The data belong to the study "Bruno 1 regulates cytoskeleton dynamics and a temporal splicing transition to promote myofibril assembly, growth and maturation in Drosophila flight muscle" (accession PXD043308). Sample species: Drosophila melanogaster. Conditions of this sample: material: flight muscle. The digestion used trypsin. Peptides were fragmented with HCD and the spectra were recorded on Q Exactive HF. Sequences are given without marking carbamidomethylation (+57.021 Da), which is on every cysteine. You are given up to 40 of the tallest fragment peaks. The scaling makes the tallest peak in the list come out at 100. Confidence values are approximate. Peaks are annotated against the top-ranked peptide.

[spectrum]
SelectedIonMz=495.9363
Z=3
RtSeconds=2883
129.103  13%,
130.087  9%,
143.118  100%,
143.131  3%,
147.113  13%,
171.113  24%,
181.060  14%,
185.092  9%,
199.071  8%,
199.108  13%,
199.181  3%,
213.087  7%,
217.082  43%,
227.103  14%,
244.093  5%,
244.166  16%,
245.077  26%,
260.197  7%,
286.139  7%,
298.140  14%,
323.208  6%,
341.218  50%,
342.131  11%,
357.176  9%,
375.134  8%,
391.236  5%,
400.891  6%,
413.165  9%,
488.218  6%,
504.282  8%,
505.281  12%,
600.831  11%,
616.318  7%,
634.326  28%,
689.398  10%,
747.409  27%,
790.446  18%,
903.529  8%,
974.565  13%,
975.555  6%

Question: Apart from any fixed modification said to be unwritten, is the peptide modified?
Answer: Nope.

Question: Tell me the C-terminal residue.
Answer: K (lysine).

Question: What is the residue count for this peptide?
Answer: 14 amino acid residues.

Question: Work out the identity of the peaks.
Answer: {"y1": 147.113, "y2": 244.166, "y3": 341.218, "y4": 504.282, "y6": 689.398, "y7": 790.446, "y8": 903.529, "y9": 974.565, "y11++": 600.831, "y11+++": 400.891, "b2": 171.113, "b3": 286.139, "y1-H2O": 129.103, "y1-NH3": 130.087, "y3-H2O": 323.208, "a2": 143.118, "int(DP-CO)": 185.092, "int(PE-CO)": 199.108, "int(DP)": 213.087, "int(PE)": 227.103, "int(PEA)": 298.140, "int(DPE)": 342.131, "int(DPEA)": 413.165}

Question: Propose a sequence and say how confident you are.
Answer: GLDPEALTGKYPPK (firm, 99%)
Probably co-isolated: DEIENMIK, charge 2, m/z 496.24; its peaks: b2 245.077, y2 260.197, y3 391.236, y4 505.281, y5 634.326, y6 747.409